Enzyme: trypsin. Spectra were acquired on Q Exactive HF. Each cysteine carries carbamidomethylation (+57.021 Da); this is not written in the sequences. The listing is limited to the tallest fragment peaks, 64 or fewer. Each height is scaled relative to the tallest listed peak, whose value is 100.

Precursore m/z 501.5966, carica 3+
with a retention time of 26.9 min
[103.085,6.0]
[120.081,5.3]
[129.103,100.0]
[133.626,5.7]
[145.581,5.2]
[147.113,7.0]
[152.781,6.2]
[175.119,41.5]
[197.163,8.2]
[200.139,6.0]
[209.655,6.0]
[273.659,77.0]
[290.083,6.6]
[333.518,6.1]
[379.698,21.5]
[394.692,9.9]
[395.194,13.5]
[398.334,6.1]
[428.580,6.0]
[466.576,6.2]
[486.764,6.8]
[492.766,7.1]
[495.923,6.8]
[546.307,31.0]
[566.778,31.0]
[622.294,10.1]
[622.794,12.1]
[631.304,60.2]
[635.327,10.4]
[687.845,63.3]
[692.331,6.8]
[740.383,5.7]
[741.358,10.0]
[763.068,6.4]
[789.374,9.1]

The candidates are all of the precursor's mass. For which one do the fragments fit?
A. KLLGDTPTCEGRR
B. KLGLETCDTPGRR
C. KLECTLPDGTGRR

The peptide is KLECTLPDGTGRR (C). b and y ions matched in the spectrum: 3 for A, 3 for B and 8 for C.

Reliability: 0.99
Interpreted peaks:
175.119 → y1
273.659 → y5++
379.698 → y7++
486.764 → y9++
495.923 → parent-NH3+++
546.307 → y5
566.778 → y10++
622.294 → y11-H2O++
622.794 → y11-H2O++ isotope
631.304 → y11++
687.845 → y12++
740.383 → y7-H2O
741.358 → y7-NH3